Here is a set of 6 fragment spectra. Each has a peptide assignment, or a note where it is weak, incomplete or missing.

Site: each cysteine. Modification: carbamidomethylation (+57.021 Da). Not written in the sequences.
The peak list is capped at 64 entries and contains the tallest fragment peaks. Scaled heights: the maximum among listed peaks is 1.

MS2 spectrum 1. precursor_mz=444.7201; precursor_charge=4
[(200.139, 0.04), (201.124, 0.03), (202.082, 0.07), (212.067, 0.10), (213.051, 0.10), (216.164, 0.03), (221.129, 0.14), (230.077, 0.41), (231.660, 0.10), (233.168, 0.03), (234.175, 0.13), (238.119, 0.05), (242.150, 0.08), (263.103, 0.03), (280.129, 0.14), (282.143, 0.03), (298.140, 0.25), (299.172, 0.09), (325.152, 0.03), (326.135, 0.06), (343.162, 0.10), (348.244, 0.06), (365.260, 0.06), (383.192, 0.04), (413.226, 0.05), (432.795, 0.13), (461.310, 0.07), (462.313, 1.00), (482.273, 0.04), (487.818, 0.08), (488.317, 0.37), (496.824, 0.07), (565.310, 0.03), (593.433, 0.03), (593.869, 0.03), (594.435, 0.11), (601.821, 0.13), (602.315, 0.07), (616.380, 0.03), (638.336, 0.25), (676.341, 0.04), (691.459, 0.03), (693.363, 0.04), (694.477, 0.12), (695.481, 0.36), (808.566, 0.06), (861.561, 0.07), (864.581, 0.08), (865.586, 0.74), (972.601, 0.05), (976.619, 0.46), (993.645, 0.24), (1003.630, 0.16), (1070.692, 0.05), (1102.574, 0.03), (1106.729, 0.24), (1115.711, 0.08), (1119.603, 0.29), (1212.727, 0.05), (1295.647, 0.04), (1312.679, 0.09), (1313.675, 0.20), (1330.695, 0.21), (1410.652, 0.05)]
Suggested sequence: VTFQT[Phospho]PLRDPQTHR (highly likely)
Calculated mass: 1774.8516 Da | Explained intensity: 12% | Species: Homo sapiens | Stretches of unproven order: V1-T2, F3-T5, P6-D9, P10-Q11, T12-R14
Peak assignments: b2 at 201.124 | y3 at 413.226 | y10-H3PO4++ at 601.821 | y5 at 638.336 | y9-NH3 at 1102.574 | y9 at 1119.603 | y11-H3PO4 at 1330.695 | y11-H2O at 1410.652

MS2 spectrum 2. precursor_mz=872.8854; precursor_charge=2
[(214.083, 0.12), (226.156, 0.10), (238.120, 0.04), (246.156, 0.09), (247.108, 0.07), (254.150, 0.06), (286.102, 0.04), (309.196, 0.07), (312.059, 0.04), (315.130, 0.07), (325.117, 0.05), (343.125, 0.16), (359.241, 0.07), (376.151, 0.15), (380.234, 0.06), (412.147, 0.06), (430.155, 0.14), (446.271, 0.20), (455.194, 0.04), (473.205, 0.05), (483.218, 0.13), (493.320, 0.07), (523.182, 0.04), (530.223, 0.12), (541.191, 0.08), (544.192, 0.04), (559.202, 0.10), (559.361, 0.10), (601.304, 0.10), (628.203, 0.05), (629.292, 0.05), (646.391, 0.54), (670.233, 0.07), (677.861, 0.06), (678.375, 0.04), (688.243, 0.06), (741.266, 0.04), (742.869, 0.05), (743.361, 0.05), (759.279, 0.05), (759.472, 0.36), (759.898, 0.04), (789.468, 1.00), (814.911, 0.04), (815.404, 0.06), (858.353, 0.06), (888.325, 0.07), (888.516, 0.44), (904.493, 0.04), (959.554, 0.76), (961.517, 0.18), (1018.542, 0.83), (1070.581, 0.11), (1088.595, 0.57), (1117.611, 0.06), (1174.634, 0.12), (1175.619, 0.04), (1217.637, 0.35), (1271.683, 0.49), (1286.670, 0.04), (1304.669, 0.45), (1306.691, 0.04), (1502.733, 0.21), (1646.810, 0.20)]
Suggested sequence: SGS[Phospho]ESEEAELSLSLAR (more likely than not); S[Phospho]GSESEEAELSLSLAR (less likely)
The fragments leave the site open.
Species: Homo sapiens
Peak assignments (best match): b3-H3PO4 at 214.083 | y2 at 246.156 | b3 at 312.059 | b4-H3PO4 at 343.125 | y3 at 359.241 | b5-H3PO4 at 430.155 | y4 at 446.271 | b6-H3PO4 at 559.202 | y5 at 559.361 | y6 at 646.391 | b7-H3PO4 at 688.243 | b8-H3PO4 at 759.279 | y7 at 759.472 | b9-H3PO4 at 888.325 | y8 at 888.516 | y9 at 959.554 | y10-H2O at 1070.581 | y10 at 1088.595 | y11 at 1217.637 | y12-H2O at 1286.670 | y12 at 1304.669 | y14-H3PO4 at 1502.733

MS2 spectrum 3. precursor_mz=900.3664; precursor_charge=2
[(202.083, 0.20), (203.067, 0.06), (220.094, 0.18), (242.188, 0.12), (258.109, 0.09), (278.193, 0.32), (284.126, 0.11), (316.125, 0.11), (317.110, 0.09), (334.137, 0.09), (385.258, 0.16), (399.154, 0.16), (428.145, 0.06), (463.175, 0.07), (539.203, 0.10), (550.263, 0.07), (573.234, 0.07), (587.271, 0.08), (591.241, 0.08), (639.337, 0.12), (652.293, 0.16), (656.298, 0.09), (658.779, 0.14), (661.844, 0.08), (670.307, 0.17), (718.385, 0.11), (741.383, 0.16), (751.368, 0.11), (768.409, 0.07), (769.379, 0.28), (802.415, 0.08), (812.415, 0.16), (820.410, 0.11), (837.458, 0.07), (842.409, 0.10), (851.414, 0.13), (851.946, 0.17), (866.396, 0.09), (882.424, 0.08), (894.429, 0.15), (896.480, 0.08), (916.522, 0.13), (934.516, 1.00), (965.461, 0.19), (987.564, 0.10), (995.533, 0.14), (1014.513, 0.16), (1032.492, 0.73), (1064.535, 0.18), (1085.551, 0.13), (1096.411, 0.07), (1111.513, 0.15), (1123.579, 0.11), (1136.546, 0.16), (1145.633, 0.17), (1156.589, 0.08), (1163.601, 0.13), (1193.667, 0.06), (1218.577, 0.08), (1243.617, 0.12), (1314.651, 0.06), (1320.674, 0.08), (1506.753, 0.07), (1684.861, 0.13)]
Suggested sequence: LKS[Phospho]STS[Phospho]FANIQENSN (less likely); LKSS[Phospho]TS[Phospho]FANIQENSN (less likely); LKSST[Phospho]S[Phospho]FANIQENSN (less likely); LKS[Phospho]S[Phospho]TSFANIQENSN (less likely)
The fragments leave the site open.
Peak assignments (best match): y2-H2O at 202.083 | y2-NH3 at 203.067 | y2 at 220.094 | b2 at 242.188 | y3-H2O at 316.125 | y3-NH3 at 317.110 | y3 at 334.137 | y4 at 463.175 | y5-H2O at 573.234 | y5 at 591.241 | b9 at 1096.411 | b10-H3PO4 at 1111.513

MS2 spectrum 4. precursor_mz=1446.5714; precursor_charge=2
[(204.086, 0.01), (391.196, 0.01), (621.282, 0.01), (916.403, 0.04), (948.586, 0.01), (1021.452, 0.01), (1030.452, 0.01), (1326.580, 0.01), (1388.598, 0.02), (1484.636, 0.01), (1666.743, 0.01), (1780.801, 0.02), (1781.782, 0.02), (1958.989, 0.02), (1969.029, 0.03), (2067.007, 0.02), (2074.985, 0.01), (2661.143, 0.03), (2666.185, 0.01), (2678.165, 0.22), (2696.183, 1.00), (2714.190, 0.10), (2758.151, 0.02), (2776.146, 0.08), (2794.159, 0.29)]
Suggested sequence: RGPNYTSGYGTNSELS[Phospho]NPS[Phospho]ETESER (about even)
Peak assignments: y3 at 391.196 | y5 at 621.282 | y8-H3PO4 at 916.403 | y9-H3PO4 at 1030.452 | b14 at 1484.636 | b16-H3PO4 at 1666.743 | b17-H3PO4 at 1780.801

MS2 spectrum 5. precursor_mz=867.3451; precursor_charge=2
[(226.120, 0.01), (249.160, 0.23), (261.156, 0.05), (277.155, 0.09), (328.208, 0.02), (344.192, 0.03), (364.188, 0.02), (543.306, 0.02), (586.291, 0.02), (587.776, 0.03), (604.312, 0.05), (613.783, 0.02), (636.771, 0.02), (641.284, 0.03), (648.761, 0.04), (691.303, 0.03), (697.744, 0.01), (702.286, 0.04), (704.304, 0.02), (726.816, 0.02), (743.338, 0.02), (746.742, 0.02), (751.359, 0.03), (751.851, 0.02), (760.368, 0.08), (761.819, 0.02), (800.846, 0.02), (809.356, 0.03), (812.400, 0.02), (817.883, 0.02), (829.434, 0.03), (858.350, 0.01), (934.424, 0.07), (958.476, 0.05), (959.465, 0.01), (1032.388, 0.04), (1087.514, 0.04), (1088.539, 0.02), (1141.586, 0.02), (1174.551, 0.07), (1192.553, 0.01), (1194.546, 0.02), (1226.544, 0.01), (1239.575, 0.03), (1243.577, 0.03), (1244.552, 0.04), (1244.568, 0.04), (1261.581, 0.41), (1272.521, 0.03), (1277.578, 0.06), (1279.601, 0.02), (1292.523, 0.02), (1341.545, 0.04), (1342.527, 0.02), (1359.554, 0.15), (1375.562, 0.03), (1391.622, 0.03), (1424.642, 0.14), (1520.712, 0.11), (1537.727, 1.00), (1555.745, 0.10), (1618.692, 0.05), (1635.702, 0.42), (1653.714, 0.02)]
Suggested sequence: LYSS[Phospho]EESRPYT[Phospho]NK (more likely than not); LYSSEES[Phospho]RPYT[Phospho]NK (less likely)
The fragments leave the site open.
Species: Homo sapiens
Peak assignments (best match): a2 at 249.160 | y2 at 261.156 | b2 at 277.155 | y3-H3PO4 at 344.192 | b3 at 364.188 | y5-H3PO4 at 604.312 | y10-H3PO4++ at 636.771 | y5 at 702.286 | y12-H3PO4++ at 761.819 | b8-H3PO4 at 934.424 | b10-H3PO4 at 1194.546 | y10-H3PO4 at 1272.521 | b10 at 1292.523 | y11-H3PO4 at 1359.554 | b11-H3PO4 at 1375.562

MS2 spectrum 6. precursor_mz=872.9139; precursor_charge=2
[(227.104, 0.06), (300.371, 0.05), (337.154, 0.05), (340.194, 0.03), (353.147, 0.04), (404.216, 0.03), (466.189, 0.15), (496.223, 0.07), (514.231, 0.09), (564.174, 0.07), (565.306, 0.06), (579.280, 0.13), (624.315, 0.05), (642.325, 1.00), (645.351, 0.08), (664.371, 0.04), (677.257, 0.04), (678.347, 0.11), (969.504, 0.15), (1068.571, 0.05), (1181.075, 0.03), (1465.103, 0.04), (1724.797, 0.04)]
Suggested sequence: [Acetyl]-AGS[Phospho]PELVVLDPPWDK (highly likely)
Calculated mass: 1743.8121 Da | Explained intensity: 76% | Species: Homo sapiens | Stretches of unproven order: A1-E5, V8-D10, P11-K15
Peak assignments: int. PE at 227.104 | b4-H3PO4 at 337.154 | b5-H3PO4 at 466.189 | b5 at 564.174 | b6-H3PO4 at 579.280 | y5-H2O at 624.315 | y5 at 642.325 | b6 at 677.257 | b7-H3PO4 at 678.347 | y8 at 969.504 | y9 at 1068.571

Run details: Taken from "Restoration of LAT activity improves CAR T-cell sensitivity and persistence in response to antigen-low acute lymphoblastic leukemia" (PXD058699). The sample under study is from Homo sapiens. The peptides come from proteins digested with trypsin. Measured on Q Exactive HF-X. Fragment m/z values are singly charged equivalents where a charge could be assigned, and as recorded otherwise.